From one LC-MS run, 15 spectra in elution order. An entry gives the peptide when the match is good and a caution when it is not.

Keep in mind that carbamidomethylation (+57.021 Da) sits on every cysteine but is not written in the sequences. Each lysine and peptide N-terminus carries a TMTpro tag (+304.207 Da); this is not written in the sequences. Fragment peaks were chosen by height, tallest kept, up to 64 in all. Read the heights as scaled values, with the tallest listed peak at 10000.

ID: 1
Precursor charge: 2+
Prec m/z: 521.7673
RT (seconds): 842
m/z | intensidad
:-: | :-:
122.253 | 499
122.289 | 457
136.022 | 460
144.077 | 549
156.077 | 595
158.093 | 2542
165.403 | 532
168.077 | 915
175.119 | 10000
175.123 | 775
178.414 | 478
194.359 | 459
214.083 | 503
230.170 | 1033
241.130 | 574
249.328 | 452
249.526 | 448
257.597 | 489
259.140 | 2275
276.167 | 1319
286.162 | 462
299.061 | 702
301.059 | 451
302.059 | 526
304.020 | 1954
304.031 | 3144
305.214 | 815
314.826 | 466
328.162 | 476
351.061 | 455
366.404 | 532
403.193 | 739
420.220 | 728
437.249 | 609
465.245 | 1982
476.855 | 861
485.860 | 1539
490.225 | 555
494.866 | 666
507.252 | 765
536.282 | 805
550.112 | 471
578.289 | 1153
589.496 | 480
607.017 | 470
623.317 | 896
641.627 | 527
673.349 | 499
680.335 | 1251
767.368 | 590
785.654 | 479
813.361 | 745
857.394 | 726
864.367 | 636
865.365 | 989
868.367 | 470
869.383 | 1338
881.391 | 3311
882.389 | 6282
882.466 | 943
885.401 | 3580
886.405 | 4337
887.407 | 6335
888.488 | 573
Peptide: CASGSTR 99%
What each peak is:
y1-NH3	158.093
y1	175.119
y2-NH3	259.140
y2	276.167
whole tag	305.214
y4-NH3	403.193
y4	420.220
a1	437.249
b1	465.245
y5-NH3	490.225
y5	507.252
b2	536.282
y6	578.289
b3	623.317
b4	680.335
b5	767.368

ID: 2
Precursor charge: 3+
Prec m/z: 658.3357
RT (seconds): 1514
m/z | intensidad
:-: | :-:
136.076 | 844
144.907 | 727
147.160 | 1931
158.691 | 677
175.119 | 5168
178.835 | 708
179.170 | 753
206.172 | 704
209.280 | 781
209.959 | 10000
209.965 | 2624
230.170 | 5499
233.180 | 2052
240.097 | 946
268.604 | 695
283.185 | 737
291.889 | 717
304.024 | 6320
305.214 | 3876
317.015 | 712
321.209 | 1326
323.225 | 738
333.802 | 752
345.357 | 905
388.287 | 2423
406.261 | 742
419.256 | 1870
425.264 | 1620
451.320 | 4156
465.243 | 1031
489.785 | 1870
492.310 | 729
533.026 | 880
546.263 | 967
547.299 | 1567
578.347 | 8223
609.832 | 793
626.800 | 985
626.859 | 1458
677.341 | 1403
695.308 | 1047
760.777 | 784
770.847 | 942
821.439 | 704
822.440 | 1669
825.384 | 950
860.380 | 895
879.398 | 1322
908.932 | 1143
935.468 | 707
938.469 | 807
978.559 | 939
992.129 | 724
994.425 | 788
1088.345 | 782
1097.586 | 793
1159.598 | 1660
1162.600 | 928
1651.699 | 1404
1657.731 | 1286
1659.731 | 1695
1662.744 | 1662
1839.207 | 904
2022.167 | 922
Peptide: NEESDDEQNRK isolated at M+1 90%
What each peak is:
whole tag	305.214
b1	419.256
y4^2	425.264
y1	451.320
y5^2	489.785
y6^2	547.299
b3	677.341
b5	879.398
y5	978.559
b6	994.425

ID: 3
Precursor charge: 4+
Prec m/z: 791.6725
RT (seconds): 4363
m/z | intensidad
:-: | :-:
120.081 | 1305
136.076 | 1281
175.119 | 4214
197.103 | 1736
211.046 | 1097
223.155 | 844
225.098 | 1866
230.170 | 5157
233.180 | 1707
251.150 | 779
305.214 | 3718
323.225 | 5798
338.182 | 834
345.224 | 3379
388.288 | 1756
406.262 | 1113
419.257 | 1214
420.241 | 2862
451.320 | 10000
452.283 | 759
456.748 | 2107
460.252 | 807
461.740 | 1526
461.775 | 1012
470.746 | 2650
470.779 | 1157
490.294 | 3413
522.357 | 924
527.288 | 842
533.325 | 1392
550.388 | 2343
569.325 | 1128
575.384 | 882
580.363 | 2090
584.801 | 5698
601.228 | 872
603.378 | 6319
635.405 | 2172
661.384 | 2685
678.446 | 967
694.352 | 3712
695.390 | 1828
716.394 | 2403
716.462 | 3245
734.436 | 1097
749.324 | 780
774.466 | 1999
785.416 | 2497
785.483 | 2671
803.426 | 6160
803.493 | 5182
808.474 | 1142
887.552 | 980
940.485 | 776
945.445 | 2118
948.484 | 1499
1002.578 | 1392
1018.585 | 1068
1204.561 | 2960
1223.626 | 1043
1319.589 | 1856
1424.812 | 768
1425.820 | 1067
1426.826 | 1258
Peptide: NALISHLDGTTPVCEDIGRSLLTYGR isolated at M+1 90%
What each peak is:
Y immonium	136.076
y1	175.119
whole tag	305.214
int(ISH)	338.182
b1	419.257
b6-H2O^2	461.775
b6^2	470.779
b2	490.294
a3	575.384
int(PVCED)	601.228
b3	603.378
b4	716.462
b5-H2O	785.483
b5	803.493
b15-NH3^2	948.484

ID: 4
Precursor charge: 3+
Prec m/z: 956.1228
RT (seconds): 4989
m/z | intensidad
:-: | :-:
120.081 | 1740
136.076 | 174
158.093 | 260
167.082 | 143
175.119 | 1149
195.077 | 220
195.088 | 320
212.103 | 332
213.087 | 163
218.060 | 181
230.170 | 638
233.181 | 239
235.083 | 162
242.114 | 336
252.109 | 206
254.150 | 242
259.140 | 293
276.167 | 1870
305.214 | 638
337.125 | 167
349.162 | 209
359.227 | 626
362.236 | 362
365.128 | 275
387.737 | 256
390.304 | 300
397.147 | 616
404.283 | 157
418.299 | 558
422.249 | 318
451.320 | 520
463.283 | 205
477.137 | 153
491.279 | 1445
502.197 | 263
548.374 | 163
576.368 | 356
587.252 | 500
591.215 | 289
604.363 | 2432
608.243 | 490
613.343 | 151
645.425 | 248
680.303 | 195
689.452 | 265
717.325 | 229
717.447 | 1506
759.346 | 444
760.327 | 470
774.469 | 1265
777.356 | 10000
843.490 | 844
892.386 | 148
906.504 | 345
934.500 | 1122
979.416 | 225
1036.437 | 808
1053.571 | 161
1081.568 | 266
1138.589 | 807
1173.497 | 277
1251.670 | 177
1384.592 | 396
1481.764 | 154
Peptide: GELLGCFGLTEPNHGSDPGSMETR isolated at M+1 99%
What each peak is:
F immonium	120.081
y1-NH3	158.093
y1	175.119
int(HG)	195.088
int(PN)	212.103
int(DP)	213.087
int(GC)	218.060
int(PGS)	242.114
int(NH)	252.109
y2-NH3	259.140
y2	276.167
whole tag	305.214
int(PNH)	349.162
b1	362.236
int(GCF)	365.128
int(HGSD)	397.147
a2	463.283
b2	491.279
int(PGSME)	502.197
a3	576.368
y11^2	587.252
b3	604.363
int(PNHGSD)	608.243
y6	680.303
a4	689.452
b4	717.447
y7-H2O	759.346
y7-NH3	760.327
b5	774.469
y7	777.356
y8	892.386
a6	906.504
b6	934.500
y9	979.416
y10	1036.437
a7	1053.571
b7	1081.568
b8	1138.589
y11	1173.497
b9	1251.670
y13	1384.592
b11	1481.764

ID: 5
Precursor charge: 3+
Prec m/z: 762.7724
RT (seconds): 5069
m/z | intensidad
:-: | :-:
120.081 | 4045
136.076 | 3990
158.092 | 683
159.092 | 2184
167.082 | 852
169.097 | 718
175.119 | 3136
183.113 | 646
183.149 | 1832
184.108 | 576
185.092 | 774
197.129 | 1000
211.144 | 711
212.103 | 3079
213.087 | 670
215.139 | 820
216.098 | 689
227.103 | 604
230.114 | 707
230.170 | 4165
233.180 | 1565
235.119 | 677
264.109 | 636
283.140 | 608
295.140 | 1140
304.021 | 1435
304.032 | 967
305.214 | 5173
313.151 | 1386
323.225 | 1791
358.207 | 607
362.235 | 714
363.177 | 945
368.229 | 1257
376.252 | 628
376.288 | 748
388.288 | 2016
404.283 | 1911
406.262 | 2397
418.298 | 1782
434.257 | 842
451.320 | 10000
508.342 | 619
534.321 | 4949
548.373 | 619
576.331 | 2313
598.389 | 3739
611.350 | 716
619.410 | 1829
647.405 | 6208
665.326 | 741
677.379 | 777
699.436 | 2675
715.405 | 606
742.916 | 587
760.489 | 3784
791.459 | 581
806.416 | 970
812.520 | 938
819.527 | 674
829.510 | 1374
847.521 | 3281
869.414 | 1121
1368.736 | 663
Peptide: TQILSPNTQGELTFK isolated at M+1 99%
What each peak is:
F immonium	120.081
int(SP-H2O)	167.082
int(PN-CO)	184.108
int(SP)	185.092
int(LT-H2O)	197.129
int(PN)	212.103
int(LT)	215.139
int(NT)	216.098
int(TQ)	230.114
int(PNT-H2O)	295.140
whole tag	305.214
int(PNT)	313.151
b1	406.262
y1	451.320
b2	534.321
y2	598.389
a3	619.410
b3	647.405
y3	699.436
b4	760.489
y4	812.520
a5	819.527
b5-H2O	829.510
b5	847.521

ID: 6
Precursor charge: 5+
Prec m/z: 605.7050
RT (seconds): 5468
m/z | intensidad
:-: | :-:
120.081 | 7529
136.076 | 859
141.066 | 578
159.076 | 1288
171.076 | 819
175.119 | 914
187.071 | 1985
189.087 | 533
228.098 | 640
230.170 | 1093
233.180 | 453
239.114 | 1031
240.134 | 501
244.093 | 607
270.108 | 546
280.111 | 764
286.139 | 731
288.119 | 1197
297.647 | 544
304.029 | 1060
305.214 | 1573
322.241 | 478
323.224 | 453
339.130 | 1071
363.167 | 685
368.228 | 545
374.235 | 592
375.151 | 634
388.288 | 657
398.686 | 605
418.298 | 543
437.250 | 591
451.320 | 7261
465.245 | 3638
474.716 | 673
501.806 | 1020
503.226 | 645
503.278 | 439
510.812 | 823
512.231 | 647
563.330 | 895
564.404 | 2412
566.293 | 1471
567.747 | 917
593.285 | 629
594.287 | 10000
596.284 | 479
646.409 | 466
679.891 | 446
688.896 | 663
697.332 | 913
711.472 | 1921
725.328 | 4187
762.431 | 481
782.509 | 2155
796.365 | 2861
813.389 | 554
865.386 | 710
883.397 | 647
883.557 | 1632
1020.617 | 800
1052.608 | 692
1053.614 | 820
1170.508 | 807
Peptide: CEMASTGEVACFGEGIHTAFLK isolated at M+1 99%
What each peak is:
F immonium	120.081
int(AS-H2O)	141.066
int(AS)	159.076
int(ST-H2O)	171.076
int(GE)	187.071
int(ST)	189.087
int(HT)	239.114
int(GEG)	244.093
int(TGE-H2O)	270.108
int(GEV)	286.139
int(TGE)	288.119
whole tag	305.214
int(STGE)	375.151
a1	437.250
y1	451.320
b1	465.245
y6-H2O^2	501.806
y6^2	510.812
y2	564.404
a2	566.293
b2	594.287
y10-H2O^2	679.891
y10^2	688.896
a3	697.332
y3	711.472
b3	725.328
y11^2	762.431
y4	782.509
b4	796.365
b5-H2O	865.386
b5	883.397
y5	883.557
y6	1020.617
b8	1170.508

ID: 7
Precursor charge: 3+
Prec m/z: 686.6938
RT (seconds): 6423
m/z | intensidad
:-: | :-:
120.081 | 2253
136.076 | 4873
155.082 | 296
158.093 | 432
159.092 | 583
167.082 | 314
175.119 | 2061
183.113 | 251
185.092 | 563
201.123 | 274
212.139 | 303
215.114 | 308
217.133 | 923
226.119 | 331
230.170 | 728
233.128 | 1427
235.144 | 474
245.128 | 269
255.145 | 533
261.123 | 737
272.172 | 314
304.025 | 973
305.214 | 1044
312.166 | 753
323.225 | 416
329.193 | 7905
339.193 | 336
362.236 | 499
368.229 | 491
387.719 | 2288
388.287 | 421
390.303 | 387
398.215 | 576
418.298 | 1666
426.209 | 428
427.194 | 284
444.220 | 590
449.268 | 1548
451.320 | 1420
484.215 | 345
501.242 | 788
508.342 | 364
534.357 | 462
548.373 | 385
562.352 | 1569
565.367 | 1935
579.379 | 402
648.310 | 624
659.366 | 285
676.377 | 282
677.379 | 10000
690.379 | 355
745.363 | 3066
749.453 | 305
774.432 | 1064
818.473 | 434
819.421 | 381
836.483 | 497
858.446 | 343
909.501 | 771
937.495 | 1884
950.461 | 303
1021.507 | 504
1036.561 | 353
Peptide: GSIDPYVYLPFGN[Deamidated]GPR isolated at M+1 90%
What each peak is:
F immonium	120.081
Y immonium	136.076
int(GP)	155.082
y1-NH3	158.093
y1	175.119
int(SI-H2O)	183.113
int(SI)	201.123
int(PF-CO)	217.133
int(PY-CO)	233.128
int(PF)	245.128
y2-NH3	255.145
int(PY)	261.123
y2	272.172
whole tag	305.214
y3-NH3	312.166
y3	329.193
b1	362.236
y4-H2O	426.209
y4-NH3	427.194
y4	444.220
b2	449.268
y5-NH3	484.215
y5	501.242
a3	534.357
b3	562.352
y6	648.310
b4-H2O	659.366
b4	677.379
y7	745.363
b5	774.432
y8	858.446
a6	909.501
b6	937.495
y9	1021.507
b7	1036.561

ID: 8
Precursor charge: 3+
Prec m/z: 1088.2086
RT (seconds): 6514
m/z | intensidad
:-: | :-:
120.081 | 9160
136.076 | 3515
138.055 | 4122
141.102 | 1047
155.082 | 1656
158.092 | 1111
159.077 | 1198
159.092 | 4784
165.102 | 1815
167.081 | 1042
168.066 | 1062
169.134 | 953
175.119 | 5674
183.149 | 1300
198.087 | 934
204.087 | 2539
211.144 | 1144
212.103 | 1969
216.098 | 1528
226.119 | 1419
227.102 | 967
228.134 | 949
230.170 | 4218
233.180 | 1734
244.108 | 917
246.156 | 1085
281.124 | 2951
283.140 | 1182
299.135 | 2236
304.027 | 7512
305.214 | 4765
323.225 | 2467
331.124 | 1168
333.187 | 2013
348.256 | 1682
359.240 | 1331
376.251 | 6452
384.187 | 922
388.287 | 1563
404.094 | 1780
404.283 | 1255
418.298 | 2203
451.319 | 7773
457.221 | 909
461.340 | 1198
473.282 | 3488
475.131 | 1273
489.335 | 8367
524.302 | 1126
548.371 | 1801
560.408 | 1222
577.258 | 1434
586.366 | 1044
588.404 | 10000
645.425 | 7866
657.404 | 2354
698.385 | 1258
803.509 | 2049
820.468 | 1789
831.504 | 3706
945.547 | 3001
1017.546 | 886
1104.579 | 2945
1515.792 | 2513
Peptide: ALVGWNTGDGVFCPGGSISNM[Oxidation]YAINLAR isolated at M+2 50%; ALVGWNTGDGVFCPGGSISN[Deamidated]M[Oxidation]YAINLAR isolated at M+1 35%; anything else 15%
Deamidation and a 13C precursor both add about 1 Da.
What each peak is (first sequence):
F immonium	120.081
Y immonium	136.076
int(PG)	155.082
y1-NH3	158.092
int(TG)	159.077
W immonium	159.092
y1	175.119
int(NT-H2O)	198.087
int(PGG)	212.103
int(NT)	216.098
int(IN)	228.134
int(GW)	244.108
y2	246.156
int(PGGS)	299.135
whole tag	305.214
int(TGDG)	331.124
a1	348.256
y3	359.240
b1	376.251
int(VGWN)	457.221
a2	461.340
y4	473.282
b2	489.335
a3	560.408
y5	586.366
b3	588.404
b4	645.425
y6	657.404
a5	803.509
y7	820.468
b5	831.504
b6	945.547
y9-CH4SO	1017.546
y10-CH4SO	1104.579
y15-CH4SO	1515.792

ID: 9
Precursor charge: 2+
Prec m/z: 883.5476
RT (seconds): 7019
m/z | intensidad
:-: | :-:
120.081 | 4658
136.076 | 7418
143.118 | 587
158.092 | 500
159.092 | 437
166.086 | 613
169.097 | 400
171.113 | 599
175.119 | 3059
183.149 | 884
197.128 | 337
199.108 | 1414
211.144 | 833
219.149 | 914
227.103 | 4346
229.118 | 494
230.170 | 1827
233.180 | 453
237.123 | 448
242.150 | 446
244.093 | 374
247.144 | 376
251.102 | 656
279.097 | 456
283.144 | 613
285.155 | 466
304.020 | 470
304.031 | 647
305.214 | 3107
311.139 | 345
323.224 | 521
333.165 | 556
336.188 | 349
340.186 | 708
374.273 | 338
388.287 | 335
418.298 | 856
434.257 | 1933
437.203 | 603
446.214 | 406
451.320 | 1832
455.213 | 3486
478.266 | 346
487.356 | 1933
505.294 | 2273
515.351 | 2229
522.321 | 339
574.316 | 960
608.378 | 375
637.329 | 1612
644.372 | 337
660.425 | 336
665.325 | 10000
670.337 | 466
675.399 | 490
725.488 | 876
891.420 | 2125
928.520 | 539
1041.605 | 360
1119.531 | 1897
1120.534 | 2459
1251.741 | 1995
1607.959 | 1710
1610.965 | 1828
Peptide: PLPLLGNLLQLDR 70%; anything else 30%
What each peak is:
y1-NH3	158.092
y1	175.119
whole tag	305.214
a1	374.273
a2	487.356
b2	515.351
y5	644.372
b4	725.488
y8	928.520
y9	1041.605
y11	1251.741

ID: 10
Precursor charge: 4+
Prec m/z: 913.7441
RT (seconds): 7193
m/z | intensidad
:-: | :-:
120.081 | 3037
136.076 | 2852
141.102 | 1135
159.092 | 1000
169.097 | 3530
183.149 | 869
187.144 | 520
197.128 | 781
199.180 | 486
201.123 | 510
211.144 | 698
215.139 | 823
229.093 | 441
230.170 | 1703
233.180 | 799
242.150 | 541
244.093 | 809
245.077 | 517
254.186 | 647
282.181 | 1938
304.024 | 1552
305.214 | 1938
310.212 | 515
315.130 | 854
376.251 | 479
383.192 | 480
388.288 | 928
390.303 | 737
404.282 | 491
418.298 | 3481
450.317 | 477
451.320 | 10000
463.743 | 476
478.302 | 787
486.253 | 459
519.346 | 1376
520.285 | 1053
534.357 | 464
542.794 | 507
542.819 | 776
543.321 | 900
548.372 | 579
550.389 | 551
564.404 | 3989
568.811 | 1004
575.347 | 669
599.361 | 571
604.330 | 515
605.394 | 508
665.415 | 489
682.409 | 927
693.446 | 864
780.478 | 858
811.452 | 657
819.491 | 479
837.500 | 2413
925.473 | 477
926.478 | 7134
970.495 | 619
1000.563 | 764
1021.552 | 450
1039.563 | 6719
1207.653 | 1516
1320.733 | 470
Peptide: ITYEDLPAIITIQDAINNNSFYGSEIK isolated at M+1 95%
What each peak is:
F immonium	120.081
Y immonium	136.076
int(PA-CO)	141.102
int(PA)	169.097
int(LP-CO)	183.149
int(IT-CO)	187.144
int(IT-H2O)	197.128
int(LP)	211.144
int(IT)	215.139
int(NN)	229.093
int(IQ)	242.150
int(QD)	244.093
int(ED)	245.077
int(LPA)	282.181
whole tag	305.214
int(QDA)	315.130
a1	390.303
b1	418.298
y1	451.320
b2	519.346
y2	564.404
b3	682.409
y3	693.446
y4	780.478
b4	811.452
y5-H2O	819.491
y5	837.500
b5	926.478
y6	1000.563
b6-H2O	1021.552
b6	1039.563
b8	1207.653
b9	1320.733

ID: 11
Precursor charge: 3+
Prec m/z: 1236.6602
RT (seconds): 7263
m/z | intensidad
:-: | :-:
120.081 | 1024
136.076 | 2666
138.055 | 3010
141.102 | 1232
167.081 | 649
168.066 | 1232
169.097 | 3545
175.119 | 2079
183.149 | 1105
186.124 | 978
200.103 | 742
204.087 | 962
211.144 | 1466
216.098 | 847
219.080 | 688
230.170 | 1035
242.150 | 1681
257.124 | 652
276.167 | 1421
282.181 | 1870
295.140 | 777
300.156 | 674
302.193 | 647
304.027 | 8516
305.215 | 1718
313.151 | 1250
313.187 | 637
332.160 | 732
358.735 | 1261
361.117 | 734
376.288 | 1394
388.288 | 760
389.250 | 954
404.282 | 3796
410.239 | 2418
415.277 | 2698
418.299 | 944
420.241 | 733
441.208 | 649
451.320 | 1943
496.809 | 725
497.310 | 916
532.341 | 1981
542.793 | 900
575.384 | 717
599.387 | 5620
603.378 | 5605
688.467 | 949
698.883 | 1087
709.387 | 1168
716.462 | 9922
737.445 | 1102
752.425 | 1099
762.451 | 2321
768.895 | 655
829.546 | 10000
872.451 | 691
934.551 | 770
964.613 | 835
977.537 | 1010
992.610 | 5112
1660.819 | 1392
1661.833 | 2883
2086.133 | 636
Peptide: VQALIYPALQALDMNVPSQQENSQYPLLTR isolated at M+3 45%; VQALIYPALQALDMN[Deamidated]VPSQQENSQYPLLTR isolated at M+2 20%; VQALIYPALQ[Deamidated]ALDMNVPSQQENSQYPLLTR isolated at M+2 10%; VQALIYPALQALDMNVPSQQEN[Deamidated]SQYPLLTR isolated at M+2 5%; anything else 20%
Deamidation and a 13C precursor both add about 1 Da.
What each peak is (first sequence):
Y immonium	136.076
int(PA-CO)	141.102
int(PA)	169.097
y1	175.119
int(PL-CO)	183.149
y3-H2O^2	186.124
int(QA)	200.103
int(PL)	211.144
int(SQ)	216.098
int(LQ)	242.150
int(QQ)	257.124
y2	276.167
int(PAL)	282.181
int(PSQ-H2O)	295.140
int(ALD)	300.156
whole tag	305.215
int(PSQ)	313.151
int(QAL)	313.187
int(YPA)	332.160
int(DMN)	361.117
a1	376.288
y3	389.250
b1	404.282
int(PALQ)	410.239
int(PSQQ)	441.208
b2	532.341
a3	575.384
y5	599.387
b3	603.378
a4	688.467
b4	716.462
y6	762.451
b5	829.546
a6	964.613
y8	977.537
b6	992.610
y14	1660.819
y14 13C	1661.833

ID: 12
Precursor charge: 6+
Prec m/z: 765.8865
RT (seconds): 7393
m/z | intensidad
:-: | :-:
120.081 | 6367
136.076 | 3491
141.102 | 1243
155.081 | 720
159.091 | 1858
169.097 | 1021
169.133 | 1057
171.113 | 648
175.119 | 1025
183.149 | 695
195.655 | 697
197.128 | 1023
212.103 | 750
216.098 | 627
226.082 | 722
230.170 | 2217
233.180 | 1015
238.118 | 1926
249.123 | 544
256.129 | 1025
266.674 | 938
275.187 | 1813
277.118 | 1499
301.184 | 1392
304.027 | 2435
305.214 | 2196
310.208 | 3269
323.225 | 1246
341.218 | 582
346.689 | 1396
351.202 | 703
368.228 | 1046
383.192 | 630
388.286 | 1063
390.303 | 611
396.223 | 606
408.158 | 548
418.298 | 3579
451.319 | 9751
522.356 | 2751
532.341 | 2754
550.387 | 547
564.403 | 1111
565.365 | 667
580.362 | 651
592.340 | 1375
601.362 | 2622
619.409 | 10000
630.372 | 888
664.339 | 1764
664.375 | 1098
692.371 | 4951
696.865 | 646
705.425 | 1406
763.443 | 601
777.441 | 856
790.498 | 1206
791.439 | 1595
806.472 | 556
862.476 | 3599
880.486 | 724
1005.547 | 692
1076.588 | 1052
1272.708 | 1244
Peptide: INCVAPGTIYSQTAVDNYGELGQTMFEMAFENIPAK isolated at M+2 55%; anything else 45%
What each peak is:
F immonium	120.081
Y immonium	136.076
int(AP-CO)	141.102
int(PG)	155.081
int(AP)	169.097
int(VA)	171.113
int(SQ)	216.098
int(PGT-H2O)	238.118
int(FE-CO)	249.123
int(PGT)	256.129
int(FE)	277.118
whole tag	305.214
y3^2	310.208
a1	390.303
int(NIPA)	396.223
int(MFE)	408.158
b1	418.298
y1	451.319
y2	522.356
b2	532.341
y3	619.409
a3	664.375
b3	692.371
a4	763.443
b4	791.439
b5	862.476

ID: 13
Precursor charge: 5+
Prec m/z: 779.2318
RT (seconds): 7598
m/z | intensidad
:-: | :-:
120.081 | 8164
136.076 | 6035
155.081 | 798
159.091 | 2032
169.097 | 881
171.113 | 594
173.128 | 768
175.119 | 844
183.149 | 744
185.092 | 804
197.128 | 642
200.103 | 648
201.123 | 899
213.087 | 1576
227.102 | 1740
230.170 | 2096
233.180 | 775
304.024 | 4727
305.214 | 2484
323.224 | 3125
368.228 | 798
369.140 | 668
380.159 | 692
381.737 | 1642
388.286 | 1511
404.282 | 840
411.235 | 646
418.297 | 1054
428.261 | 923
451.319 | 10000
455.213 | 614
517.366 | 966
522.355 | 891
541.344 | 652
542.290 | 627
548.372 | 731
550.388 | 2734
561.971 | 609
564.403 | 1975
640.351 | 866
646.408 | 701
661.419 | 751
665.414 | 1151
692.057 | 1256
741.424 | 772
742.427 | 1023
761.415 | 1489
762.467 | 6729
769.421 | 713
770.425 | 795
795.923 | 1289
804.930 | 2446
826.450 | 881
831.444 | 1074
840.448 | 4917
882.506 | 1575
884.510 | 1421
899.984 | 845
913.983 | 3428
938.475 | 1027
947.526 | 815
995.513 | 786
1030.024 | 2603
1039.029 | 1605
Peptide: ASLDRPFTSLESAFYSIVGLNSLGAQVPDVK isolated at M+2 90%
What each peak is:
F immonium	120.081
Y immonium	136.076
int(GL)	171.113
int(SL-CO)	173.128
int(PD-CO)	185.092
int(VP)	197.128
int(AQ)	200.103
int(SL)	201.123
int(PD)	213.087
whole tag	305.214
y4^2	381.737
y1	451.319
a3	548.372
y2	550.388
b9^2	640.351
y3	665.414
b11^2	761.415
y4	762.467
b12-H2O^2	795.923
b12^2	804.930
b13-H2O^2	831.444
b13^2	840.448
b14^2	913.983
b15^2	995.513
b16-H2O^2	1030.024
b16^2	1039.029

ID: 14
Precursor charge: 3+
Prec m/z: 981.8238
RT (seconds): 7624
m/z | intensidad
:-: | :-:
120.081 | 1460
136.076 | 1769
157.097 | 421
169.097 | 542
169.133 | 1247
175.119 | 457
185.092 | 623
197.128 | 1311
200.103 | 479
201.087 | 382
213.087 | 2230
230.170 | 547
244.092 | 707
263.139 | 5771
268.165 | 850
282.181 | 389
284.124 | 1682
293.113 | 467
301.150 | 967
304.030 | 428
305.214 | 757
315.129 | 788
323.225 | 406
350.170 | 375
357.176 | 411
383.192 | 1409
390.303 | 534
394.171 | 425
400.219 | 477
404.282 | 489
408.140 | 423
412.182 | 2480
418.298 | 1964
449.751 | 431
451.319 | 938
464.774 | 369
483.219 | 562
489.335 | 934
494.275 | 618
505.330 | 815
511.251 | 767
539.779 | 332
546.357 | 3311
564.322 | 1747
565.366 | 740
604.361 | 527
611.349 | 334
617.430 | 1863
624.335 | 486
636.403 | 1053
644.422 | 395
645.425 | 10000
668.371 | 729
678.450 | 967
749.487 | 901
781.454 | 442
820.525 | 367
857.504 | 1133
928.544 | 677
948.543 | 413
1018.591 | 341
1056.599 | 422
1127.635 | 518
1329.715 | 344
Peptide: LAGVPDAQAMAPVADQLYEDFSSPF 90%
What each peak is:
F immonium	120.081
Y immonium	136.076
int(GV)	157.097
int(AP)	169.097
int(VP-CO)	169.133
int(SP)	185.092
int(VP)	197.128
int(AQ)	200.103
int(PD)	213.087
int(DQ)	244.092
y2	263.139
int(APV)	268.165
int(PDA)	284.124
int(YE)	293.113
whole tag	305.214
int(DAQ)	315.129
y3	350.170
int(DQL)	357.176
int(VPDA)	383.192
a1	390.303
int(YED)	408.140
int(PDAQ)	412.182
b1	418.298
int(PDAQA)	483.219
b2	489.335
int(PVADQ)	511.251
b3	546.357
a4	617.430
int(PVADQL)	624.335
b4	645.425
b6	857.504
b7	928.544
b8	1056.599
b9	1127.635
b11	1329.715

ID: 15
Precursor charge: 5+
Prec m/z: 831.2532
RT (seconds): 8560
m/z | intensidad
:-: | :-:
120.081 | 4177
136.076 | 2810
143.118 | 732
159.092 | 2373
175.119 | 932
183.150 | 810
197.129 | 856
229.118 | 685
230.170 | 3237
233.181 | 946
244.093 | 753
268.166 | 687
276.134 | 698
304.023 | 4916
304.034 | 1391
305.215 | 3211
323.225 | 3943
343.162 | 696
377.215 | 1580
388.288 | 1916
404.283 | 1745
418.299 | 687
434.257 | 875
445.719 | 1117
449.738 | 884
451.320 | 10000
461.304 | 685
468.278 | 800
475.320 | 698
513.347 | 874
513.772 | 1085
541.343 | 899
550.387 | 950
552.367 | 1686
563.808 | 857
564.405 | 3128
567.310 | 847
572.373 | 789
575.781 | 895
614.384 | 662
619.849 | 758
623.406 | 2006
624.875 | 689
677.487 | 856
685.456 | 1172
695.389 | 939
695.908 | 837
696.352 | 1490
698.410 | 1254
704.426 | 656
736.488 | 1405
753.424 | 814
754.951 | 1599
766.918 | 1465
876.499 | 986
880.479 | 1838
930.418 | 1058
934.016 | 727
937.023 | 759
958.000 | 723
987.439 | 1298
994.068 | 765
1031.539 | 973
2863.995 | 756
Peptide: YMESDGIKVAGLLVLNYSHDYNHWLATK isolated at M+2 90%
What each peak is:
Y immonium	136.076
W immonium	159.092
whole tag	305.215
y1	451.320
b1	468.278
y2	552.367
y3	623.406
y4	736.488
b8^2	766.918
b11^2	880.479
b5	930.418
b12^2	937.023
b6	987.439

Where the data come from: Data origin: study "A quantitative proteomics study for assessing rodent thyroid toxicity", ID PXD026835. In terms of species, the sample is from Rattus norvegicus. Male Wistar rats were fed the direct thyroid toxicant propylthiouracil or the indirect toxicant phenytoin at two doses for 2 or 4 weeks, or 4 weeks plus 2 weeks recovery, with vehicle-diet controls, to study thyroid toxicity by multi-omics. Liver and thyroid proteomes were measured in TMTpro 16-plex mixes, each combining treatment groups, controls and a pooled reference. The runs here are the two fractions of one liver TMT mix. Experimental condition: strain: Wistar (RjHan:WI), male; material: liver; fraction: 2. Digestion of the proteins employed trypsin. Instrument: Q Exactive HF; fragmentation: HCD.